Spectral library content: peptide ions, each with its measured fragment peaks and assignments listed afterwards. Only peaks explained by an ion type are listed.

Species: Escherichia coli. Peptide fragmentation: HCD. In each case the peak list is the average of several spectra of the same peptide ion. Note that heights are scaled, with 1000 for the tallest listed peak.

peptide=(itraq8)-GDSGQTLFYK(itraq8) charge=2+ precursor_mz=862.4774
136.076 (395) = immonium Y;
305.211 (622) = tag ion;
362.232 (466) = b1;
451.317 (813) = y1;
477.260 (1000) = b2;
614.378 (314) = y2;
621.309 (138) = b4;
749.373 (445) = b5;
761.448 (329) = y3;
832.405 (372) = b6-H2O;
850.411 (263) = b6;
945.508 (122) = b7-H2O;
963.499 (435) = b7;
975.568 (149) = y5;
1110.563 (425) = b8
Confidence in the match: confident, 99%

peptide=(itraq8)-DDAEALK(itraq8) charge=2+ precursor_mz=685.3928
102.055 (73) = immonium E;
305.210 (321) = tag ion;
420.238 (789) = b1;
451.317 (672) = y1;
535.265 (1000) = b2;
564.403 (160) = y2;
606.301 (282) = b3;
635.440 (176) = y3;
707.349 (105) = a4;
735.346 (556) = b4;
764.479 (69) = y4;
788.373 (86) = b5-H2O;
806.382 (549) = b5;
835.521 (221) = y5;
891.474 (81) = a6;
919.468 (359) = b6;
950.543 (138) = y6
Confidence in the match: confident, 99%

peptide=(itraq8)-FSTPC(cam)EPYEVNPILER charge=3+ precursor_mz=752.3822
102.056 (599) = immonium E;
136.076 (544) = immonium Y;
175.120 (637) = y1;
183.150 (396) = int PI-CO;
211.145 (195) = int PI;
230.097 (315) = int PC(cam)-CO;
233.129 (1000) = int PY-CO;
258.091 (438) = int PC(cam);
261.124 (599) = int PY;
293.114 (201) = int YE;
304.163 (160) = y2;
305.209 (341) = tag ion;
387.134 (495) = int PC(cam)E;
390.168 (581) = int EPY;
417.249 (194) = y3;
424.284 (138) = a1;
452.278 (815) = b1;
521.302 (306) = b2-H2O;
539.313 (440) = b2;
610.358 (150) = y5-NH3;
612.363 (198) = a3;
622.350 (710) = b3-H2O;
627.385 (961) = y5;
640.360 (999) = b3;
741.428 (850) = y6;
840.496 (745) = y7;
897.444 (236) = b5;
969.541 (582) = y8;
998.487 (165) = a6;
1026.485 (706) = b6;
1132.601 (444) = y9;
1229.657 (900) = y10
Confidence in the match: confident, 99%

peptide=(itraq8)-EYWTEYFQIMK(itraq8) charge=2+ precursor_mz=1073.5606
101.072 (93) = immonium Q;
136.077 (317) = immonium Y;
159.093 (104) = immonium W;
276.136 (105) = int FQ;
305.212 (205) = tag ion;
406.262 (125) = a1;
434.256 (1000) = b1;
451.319 (508) = y1;
569.325 (165) = a2;
582.362 (274) = y2;
597.321 (402) = b2;
695.444 (117) = y3;
755.407 (158) = a3;
783.401 (202) = b3;
823.506 (70) = y4;
866.430 (70) = b4-H2O;
970.586 (69) = y5;
995.484 (66) = b5-H2O;
1013.493 (274) = b5;
1148.549 (61) = a6;
1176.560 (230) = b6;
1323.628 (144) = b7;
1451.692 (160) = b8
Confidence in the match: confident, 99%